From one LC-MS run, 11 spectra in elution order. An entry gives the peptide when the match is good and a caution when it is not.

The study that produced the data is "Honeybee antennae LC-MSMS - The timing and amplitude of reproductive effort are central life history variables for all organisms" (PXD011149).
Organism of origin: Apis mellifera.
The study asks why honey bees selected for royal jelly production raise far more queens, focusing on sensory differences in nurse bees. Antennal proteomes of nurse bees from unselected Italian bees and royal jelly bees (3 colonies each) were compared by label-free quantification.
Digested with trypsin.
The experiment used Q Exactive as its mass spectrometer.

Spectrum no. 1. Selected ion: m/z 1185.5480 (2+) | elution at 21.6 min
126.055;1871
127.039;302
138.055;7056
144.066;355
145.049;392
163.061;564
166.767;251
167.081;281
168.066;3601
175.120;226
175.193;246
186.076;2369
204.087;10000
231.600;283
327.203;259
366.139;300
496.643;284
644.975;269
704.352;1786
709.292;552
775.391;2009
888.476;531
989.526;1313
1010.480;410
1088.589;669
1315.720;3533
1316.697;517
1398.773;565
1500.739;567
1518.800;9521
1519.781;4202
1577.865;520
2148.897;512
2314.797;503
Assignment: unknown

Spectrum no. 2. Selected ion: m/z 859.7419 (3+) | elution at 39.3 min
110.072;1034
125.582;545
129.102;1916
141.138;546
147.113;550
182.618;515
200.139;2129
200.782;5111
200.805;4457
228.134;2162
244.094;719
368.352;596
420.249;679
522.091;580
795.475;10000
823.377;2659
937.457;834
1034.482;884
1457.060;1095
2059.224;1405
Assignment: unidentified

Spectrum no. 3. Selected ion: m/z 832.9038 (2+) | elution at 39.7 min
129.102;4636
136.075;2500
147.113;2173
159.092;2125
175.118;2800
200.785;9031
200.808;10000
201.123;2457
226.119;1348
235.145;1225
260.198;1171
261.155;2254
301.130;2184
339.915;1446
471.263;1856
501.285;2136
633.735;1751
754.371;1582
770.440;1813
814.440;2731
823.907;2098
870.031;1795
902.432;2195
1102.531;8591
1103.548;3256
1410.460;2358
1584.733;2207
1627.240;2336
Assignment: WNYVSLNESTPAQR
Confidence in the match: likely, 80%
Next best: none close
Fragment ions: 136.075 -> imm. Y, 159.092 -> imm. W, 175.118 -> y1, 301.130 -> b2, 471.263 -> y4, 823.907 -> p-18^2+, 902.432 -> y8, 1102.531 -> y10

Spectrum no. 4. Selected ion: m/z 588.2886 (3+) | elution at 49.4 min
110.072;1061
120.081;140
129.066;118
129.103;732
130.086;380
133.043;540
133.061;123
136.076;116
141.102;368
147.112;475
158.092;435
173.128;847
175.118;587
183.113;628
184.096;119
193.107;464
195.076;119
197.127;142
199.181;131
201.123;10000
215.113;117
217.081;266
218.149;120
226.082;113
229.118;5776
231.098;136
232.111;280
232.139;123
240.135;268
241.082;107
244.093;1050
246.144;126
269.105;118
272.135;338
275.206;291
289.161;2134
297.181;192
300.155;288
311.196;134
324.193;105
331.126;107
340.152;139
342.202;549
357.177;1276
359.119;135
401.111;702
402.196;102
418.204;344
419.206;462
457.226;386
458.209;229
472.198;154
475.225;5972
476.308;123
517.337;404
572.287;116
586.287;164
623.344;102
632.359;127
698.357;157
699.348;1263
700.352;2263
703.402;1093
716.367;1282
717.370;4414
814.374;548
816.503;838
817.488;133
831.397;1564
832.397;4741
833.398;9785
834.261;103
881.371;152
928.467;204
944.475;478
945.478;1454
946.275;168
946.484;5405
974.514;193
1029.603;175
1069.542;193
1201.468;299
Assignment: EEC[+57.0215]VSENVLADIEKK
Confidence in the match: probable, 90%
Next best: none close
Theoretical neutral mass: 1761.8455 Da; Residues whose order the peaks leave open: E1-V4, S5-E6, N7-V8, I12-E13
Fragment ions: 129.103 -> y1-18, 130.086 -> y1-17, 133.043 -> imm. C(cam), 147.112 -> y1, 231.098 -> a2, 241.082 -> b2-18, 275.206 -> y2, 401.111 -> b3-18, 517.337 -> y4, 623.344 -> y11^2+, 632.359 -> y5, 703.402 -> y6, 816.503 -> y7, 1029.603 -> y9
Looks chimeric with: DLLDQIGEGGR, 2+, precursor 586.80. Ions: 175.118 -> y1, 229.118 -> b2, 289.161 -> y3, 342.202 -> b3, 418.204 -> y4, 475.225 -> y5, 831.397 -> y8

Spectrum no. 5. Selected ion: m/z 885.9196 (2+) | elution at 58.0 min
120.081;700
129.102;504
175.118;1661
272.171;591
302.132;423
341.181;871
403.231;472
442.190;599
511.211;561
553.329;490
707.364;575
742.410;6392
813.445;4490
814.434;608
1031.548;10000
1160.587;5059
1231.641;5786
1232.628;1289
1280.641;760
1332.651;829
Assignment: unknown

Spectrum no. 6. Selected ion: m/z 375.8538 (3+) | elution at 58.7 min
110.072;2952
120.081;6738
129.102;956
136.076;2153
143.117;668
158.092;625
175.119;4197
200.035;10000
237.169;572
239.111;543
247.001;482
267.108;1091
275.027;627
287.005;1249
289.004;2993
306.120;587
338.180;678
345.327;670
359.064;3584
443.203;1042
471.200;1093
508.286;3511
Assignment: HEGFFGLYR
Confidence in the match: probable, 90%
Next best: none close
Theoretical neutral mass: 1124.5403 Da; Residues whose order the peaks leave open: H1-E2, G3-F4, G6-L7
Fragment ions: 110.072 -> imm. H, 120.081 -> imm. F, 136.076 -> imm. Y, 158.092 -> y1-17, 175.119 -> y1, 239.111 -> a2, 267.108 -> b2, 306.120 -> b3-18, 338.180 -> y2, 443.203 -> a4, 471.200 -> b4, 508.286 -> y4

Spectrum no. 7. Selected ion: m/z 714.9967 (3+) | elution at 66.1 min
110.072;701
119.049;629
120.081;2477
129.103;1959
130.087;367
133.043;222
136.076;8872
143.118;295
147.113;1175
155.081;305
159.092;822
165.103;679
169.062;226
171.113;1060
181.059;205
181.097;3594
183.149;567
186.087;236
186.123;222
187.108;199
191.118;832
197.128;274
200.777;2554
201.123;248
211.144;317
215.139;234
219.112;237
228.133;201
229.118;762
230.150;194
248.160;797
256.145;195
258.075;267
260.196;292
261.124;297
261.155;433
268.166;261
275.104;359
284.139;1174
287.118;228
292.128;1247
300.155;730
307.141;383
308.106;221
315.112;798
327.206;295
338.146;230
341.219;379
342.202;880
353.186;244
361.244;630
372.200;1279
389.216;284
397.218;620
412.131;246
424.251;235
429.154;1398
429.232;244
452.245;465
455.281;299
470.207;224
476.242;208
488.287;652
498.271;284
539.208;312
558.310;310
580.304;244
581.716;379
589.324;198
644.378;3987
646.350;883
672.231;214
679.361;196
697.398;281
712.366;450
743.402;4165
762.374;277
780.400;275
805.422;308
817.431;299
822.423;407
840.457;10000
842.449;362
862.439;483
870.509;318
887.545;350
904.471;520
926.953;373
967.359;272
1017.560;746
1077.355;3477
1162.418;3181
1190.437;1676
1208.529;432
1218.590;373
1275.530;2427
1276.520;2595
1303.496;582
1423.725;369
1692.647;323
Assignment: unidentified

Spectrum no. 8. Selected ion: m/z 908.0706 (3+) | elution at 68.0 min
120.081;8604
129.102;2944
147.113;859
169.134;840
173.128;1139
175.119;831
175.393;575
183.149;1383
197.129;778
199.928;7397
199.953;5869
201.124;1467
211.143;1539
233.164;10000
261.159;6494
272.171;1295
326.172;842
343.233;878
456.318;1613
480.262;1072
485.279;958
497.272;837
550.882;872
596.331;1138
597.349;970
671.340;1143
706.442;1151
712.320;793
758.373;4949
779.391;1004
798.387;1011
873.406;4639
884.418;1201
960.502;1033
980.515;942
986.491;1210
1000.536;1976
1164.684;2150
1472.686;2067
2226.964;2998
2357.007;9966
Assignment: unassigned

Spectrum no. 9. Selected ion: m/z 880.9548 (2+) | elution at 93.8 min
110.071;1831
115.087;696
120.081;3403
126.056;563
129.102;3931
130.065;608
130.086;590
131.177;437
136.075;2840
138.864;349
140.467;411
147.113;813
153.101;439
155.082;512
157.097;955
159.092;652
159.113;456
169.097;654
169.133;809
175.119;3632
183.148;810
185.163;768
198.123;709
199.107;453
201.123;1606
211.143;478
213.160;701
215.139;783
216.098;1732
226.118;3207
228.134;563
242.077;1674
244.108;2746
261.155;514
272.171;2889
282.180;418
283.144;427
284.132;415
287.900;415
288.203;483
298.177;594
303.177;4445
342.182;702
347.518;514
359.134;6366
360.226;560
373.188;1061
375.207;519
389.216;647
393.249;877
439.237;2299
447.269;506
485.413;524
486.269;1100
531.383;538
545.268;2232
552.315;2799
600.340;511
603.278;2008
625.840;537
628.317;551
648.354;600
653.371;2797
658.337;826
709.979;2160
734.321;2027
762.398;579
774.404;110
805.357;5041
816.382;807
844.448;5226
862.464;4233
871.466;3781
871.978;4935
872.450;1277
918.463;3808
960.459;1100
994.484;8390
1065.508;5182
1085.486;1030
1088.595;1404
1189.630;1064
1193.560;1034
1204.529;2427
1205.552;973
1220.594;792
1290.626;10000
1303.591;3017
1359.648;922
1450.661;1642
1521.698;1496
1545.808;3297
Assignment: none found
Several fragments fit a peptide of similar m/z: GWDLPQFLAMGQDQR, 2+, precursor 881.42. Ions: 175.119 -> y1, 244.108 -> b2, 303.177 -> y2, 359.134 -> b3, 734.321 -> y6, 805.357 -> y7, 1065.508 -> y9, 1290.626 -> y11

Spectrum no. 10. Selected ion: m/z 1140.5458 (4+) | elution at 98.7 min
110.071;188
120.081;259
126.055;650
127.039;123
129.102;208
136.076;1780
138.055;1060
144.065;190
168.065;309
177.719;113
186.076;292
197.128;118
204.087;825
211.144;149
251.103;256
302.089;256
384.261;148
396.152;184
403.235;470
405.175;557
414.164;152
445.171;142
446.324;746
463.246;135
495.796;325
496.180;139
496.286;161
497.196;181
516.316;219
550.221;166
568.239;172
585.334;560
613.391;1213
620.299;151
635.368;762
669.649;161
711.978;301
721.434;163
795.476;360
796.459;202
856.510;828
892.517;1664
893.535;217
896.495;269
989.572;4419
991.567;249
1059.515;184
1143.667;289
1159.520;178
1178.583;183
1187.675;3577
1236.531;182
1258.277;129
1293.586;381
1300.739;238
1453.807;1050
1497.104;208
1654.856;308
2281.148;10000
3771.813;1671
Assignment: no confident match

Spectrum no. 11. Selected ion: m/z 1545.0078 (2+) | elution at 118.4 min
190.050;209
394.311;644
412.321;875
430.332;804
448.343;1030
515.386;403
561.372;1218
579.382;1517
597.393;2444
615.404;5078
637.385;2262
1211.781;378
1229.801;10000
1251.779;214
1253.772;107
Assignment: unknown